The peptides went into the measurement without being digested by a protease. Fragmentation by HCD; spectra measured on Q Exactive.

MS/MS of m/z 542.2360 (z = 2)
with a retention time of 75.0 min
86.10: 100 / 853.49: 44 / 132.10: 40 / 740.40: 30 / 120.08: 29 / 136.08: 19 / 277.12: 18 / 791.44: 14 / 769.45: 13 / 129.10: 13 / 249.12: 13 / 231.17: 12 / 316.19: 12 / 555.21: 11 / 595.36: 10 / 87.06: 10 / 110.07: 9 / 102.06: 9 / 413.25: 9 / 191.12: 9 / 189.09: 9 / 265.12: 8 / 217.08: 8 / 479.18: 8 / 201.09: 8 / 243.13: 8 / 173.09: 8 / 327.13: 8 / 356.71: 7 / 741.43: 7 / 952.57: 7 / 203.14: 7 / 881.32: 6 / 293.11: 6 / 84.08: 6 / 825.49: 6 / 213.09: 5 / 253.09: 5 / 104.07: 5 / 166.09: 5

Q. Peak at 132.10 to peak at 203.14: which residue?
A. Observed difference: 71.04. Matching residue: alanine (A). Residue mass: 71.04.

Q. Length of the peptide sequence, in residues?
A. It has 9 residues.

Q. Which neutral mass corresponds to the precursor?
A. Evaluating 2 × (m/z − 1.00728) gives 1082.457 Da.

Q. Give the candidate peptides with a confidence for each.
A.
1) FEYDPDNAL (almost certain)

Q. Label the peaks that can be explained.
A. 86.10 [immonium L/I]; 132.10 [y(1)]; 120.08 [immonium F]; 136.08 [immonium Y]; 277.12 [b(2)]; 249.12 [a(2)]; 555.21 [b(4)]; 87.06 [immonium N]; 102.06 [immonium E]; 265.12 [int(EY-CO)]; 327.13 [int(PDN)]; 203.14 [y(2)]; 881.32 [b(7)]; 293.11 [int(EY)]; 213.09 [int(DP)]

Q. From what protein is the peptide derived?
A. DNA-directed RNA polymerase II subunit RPB3 (POLR2C, P19387), residues 184 to 192.

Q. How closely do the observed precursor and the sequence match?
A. The calculated m/z equals 542.2351; accordingly, the error equals +1.7 ppm.

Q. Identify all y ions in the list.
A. y1 and y2.